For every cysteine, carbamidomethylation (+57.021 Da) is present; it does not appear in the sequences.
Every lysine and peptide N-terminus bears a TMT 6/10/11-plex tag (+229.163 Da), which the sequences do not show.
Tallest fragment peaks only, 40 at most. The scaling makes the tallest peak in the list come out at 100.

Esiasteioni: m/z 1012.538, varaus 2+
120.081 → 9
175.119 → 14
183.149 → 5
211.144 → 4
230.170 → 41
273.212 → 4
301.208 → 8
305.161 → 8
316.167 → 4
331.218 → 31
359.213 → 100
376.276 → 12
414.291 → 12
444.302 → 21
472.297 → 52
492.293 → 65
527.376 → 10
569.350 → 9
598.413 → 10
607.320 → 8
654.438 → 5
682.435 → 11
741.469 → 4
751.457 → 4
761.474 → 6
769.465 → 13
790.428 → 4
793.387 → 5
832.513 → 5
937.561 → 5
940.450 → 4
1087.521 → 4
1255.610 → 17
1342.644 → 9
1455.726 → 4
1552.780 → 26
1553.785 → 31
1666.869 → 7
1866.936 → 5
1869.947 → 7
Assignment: ELPLSPAFFGEDGIFR, firm, 99%
Formula: C93[13C]4H143N20[15N]O26; Theoretical neutral mass: 2023.0618 Da; Backbone bonds with an ion: 11 of 15; Neutral mass: 2023.061 Da; Residues the ladder does not order: P6-A7, G10-E11, G13-F15
Annotated peaks:
b1 359.213
y4 492.293
b2 472.297
intact tag 230.170
a1 331.218
y14 M+1 1553.785
y14 1552.780
a2 444.302
y11 1255.610
y1 175.119
b5 769.465
b4 682.435
b3 569.350
immonium F 120.081
y12 1342.644
y2-NH3 305.161
y5 607.320
a4 654.438
internal LP-CO 183.149
y7 793.387
b7 937.561
b5-H2O 751.457
a5 741.469
internal LP 211.144
internal PAF 316.167
y8 940.450
y13 1455.726
y9 1087.521

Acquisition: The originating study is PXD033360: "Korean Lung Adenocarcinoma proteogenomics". The sample material stems from Homo sapiens. The sample: material: lung tissue; clinical group: never-smoker lung adenocarcinoma without EGFR or ALK alteration; extract: tryptic peptides, high-pH reversed-phase fraction, global proteome; fraction: 4. The peptides result from digestion with trypsin. Acquisition: HCD on Q Exactive.